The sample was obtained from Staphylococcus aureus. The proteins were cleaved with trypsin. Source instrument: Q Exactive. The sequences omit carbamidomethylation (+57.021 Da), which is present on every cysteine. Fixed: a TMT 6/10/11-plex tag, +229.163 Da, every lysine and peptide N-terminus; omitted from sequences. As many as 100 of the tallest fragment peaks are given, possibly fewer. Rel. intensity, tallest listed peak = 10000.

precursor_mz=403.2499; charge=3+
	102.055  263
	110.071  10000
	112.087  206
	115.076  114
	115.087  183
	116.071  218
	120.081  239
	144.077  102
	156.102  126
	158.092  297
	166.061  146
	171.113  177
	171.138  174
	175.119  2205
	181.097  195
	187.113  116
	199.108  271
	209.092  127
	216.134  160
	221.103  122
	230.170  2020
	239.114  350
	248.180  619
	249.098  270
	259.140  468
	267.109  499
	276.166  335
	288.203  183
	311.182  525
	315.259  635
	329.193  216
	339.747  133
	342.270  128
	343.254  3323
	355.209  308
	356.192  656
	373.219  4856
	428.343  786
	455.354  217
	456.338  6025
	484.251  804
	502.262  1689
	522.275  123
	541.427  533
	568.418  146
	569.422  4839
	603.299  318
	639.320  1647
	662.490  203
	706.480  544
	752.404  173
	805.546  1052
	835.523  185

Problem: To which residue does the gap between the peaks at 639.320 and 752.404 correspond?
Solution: Gap of 113.084 observed, consistent with residue mass 113.084 for leucine or isoleucine (L/I).

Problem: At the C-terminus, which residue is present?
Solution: Residue: arginine (R).

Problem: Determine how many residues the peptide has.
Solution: A total of 8 residues.

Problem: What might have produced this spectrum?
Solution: LIIHEPTR [99%]

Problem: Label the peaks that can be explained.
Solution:
imm(E)	102.055
imm(H)	110.071
imm(R-NH3)	112.087
y1-NH3	158.092
internal PT-CO	171.113
y1	175.119
internal PT-H2O	181.097
y3^2	187.113
internal PT	199.108
cleaved tag	230.170
internal HE-CO	239.114
internal HE-H2O	249.098
y2-NH3	259.140
internal HE	267.109
y2	276.166
a1	315.259
b1	343.254
y3-H2O	355.209
y3-NH3	356.192
y3	373.219
a2	428.343
b2	456.338
y4-H2O	484.251
y4	502.262
a3	541.427
b3	569.422
y5	639.320
b4	706.480
y6	752.404
b5	835.523

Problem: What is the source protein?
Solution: Biotin carboxylase (TMSFP482_14500, A0A5S9I4R7), residues 389 to 396; number of other genes with the same peptide: 6.

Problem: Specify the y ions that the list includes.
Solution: y1, y2, y3, y4, y5 and y6.

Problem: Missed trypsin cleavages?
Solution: No missed cleavages.